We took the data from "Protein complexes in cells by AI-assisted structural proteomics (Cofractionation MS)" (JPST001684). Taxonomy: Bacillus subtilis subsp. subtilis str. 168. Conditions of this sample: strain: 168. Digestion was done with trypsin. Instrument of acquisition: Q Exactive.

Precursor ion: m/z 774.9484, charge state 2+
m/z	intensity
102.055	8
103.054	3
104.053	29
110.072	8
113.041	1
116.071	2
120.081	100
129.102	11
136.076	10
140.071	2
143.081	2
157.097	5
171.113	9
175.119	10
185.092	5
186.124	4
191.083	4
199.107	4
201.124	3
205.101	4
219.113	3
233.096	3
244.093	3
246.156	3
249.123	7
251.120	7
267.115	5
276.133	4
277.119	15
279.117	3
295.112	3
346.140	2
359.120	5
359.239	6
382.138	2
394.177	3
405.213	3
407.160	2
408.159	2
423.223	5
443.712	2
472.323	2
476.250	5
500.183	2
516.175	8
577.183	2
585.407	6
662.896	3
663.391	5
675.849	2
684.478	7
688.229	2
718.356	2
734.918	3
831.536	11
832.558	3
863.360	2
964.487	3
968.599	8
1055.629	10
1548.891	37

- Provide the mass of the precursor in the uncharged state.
  1547.882 Da, found by subtracting 1.00728 from the m/z and multiplying the difference by 2.

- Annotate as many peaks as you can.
  * 175.119 = y1
* 246.156 = y2
* 359.239 = y3
* 472.323 = y4
* 585.407 = y5
* 684.478 = y6
* 831.536 = y7
* 968.599 = y8
* 1055.629 = y9
* 662.896 = y12++
* 423.223 = b4
* 718.356 = b7
* 964.487 = b9
* 405.213 = b4-H2O
* 476.250 = b5-H2O
* 1548.891 = parent
* 171.113 = PT-CO internal
* 199.107 = PT internal
* 110.072 = imm H
* 120.081 = imm F

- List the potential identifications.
  [Gln->pyro-Glu]-QLPTASHFVLILAR
Estimated confidence: high, 99%

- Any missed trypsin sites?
  No site was missed.

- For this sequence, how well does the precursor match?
  By calculation the m/z is 774.9485, which means an error of -0.1 ppm.

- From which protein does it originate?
  Putative NAD(P)H nitroreductase YfkO (yfkO, O34475), residues 75 to 88.

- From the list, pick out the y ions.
  y1, y2, y3, y4, y5, y6, y7, y8, y9 and y12.